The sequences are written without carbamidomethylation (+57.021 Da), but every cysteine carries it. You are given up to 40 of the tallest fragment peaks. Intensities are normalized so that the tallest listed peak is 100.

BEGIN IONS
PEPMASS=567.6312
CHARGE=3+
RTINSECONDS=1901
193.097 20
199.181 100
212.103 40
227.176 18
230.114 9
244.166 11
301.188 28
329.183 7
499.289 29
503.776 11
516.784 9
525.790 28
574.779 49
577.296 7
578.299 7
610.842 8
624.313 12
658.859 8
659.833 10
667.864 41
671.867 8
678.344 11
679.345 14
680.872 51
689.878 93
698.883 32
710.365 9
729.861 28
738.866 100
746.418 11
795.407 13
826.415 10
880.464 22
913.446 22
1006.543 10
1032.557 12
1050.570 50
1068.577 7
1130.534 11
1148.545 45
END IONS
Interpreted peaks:
680.872 → y11^2
1006.543 → b10
503.776 → b10^2
671.867 → y11-H2O^2
Likeliest peptide: (-17.03)-QASALIDRPAPFFER (uncertain)
Neutral mass: 1699.872 Da

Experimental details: Organism of origin: Mus musculus. Proteins were digested with trypsin. These are HCD spectra acquired on Orbitrap Fusion Lumos.